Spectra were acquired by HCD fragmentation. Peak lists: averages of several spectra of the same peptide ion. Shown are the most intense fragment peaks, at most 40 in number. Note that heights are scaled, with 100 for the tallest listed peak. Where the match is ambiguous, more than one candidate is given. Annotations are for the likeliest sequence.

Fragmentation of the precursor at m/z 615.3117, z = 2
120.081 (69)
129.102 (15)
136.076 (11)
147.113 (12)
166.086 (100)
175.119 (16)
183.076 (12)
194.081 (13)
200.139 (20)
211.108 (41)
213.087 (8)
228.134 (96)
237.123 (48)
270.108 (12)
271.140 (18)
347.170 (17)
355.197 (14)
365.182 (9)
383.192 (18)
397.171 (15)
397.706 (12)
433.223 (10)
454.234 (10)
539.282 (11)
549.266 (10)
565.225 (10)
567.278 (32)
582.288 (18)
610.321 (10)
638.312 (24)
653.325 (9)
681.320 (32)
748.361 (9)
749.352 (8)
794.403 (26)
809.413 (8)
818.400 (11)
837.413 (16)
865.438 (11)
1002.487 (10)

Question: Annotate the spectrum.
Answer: 166.086 = y1 +F, 237.123 = y2 +A, 365.182 = y3 +Q, 818.400 = y8, 1002.487 = y10 +PS, 228.134 = b2 +VQ, 681.320 = b7, 794.403 = b8 +L, 865.438 = b9 +A, 347.170 = y3-H2O, 211.108 = b2-NH3, 200.139 = a2, 653.325 = a7, 213.087 = int PD, 270.108 = int PDG, 271.140 = int AQA, 383.192 = int PDGL, 397.171 = int PSPD, 454.234 = int PDGLA, 567.278 = int PSPDGL, 582.288 = int PDGLAQ, 120.081 = immonium F

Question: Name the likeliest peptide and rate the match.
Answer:
* VQPSPDGLAQAF - almost certain

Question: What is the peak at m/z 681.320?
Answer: m/z: 681.320 | Ion: b7 | Description: the first 7 residues (VQPSPDG), charge 1+

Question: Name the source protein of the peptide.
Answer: Glucose-1-phosphate thymidylyltransferase 1 (rfbA, P37744), residues 82 to 93.

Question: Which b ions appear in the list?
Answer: b2, b7, b8 and b9.